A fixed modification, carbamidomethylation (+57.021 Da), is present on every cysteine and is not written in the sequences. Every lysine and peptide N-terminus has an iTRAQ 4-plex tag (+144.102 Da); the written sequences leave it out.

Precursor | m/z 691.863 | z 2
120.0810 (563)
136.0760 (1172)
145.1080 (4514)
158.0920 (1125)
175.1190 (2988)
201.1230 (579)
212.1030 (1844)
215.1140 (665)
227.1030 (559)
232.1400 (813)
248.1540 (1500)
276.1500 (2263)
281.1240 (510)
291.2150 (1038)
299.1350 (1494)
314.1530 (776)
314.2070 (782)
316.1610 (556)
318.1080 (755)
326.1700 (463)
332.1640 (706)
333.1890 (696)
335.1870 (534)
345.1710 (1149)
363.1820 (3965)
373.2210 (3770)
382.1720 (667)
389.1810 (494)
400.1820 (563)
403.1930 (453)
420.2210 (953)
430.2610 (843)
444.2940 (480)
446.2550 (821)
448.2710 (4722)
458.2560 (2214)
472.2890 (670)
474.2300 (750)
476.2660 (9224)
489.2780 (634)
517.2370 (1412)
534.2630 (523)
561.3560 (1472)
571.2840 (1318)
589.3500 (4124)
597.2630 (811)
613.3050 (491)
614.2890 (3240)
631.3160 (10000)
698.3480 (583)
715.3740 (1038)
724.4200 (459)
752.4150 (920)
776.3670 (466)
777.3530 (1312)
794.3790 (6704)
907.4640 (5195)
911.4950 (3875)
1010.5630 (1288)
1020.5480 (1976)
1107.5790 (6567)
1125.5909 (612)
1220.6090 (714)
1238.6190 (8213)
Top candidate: MSLLYPNSTGR
Certainty: confident
Modified residues: only the fixed ones
Formula: C57[13C]3H99N16[15N]O18S
Theoretical neutral mass: 1381.7146 Da
Matched intensity: 74%
Backbone bonds with an ion: 10 of 10
Organism: Mus musculus
Neutral mass: 1381.711 Da
Order not fixed by the main ion series: none
Explained peaks:
mz,ion
175.1190,y1
232.1400,y2
333.1890,y3
420.2210,y4
534.2630,y5
631.3160,y6
316.1610,y6^2
794.3790,y7
907.4640,y8
1020.5480,y9
1107.5790,y10
276.1500,b1
363.1820,b2
476.2660,b3
589.3500,b4
752.4150,b5
158.0920,y1-17
215.1140,y2-17
403.1930,y4-17
517.2370,y5-17
613.3050,y6-18
614.2890,y6-17
776.3670,y7-18
777.3530,y7-17
389.1810,y7-17^2
345.1710,b2-18
458.2560,b3-18
248.1540,a1
335.1870,a2
448.2710,a3
561.3560,a4
724.4200,a5
201.1230,internal SL
212.1030,internal PN
281.1240,internal PNS-18
299.1350,internal PNS
314.2070,internal SLL
400.1820,internal PNST
136.0760,Y immonium
145.1080,whole tag

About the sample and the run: Sample organism: Mus musculus. Sample details: material: sperm; itraq mix: Cmtm4 knockout and wild type. The protease used was trypsin. For these measurements the instrument was Q Exactive.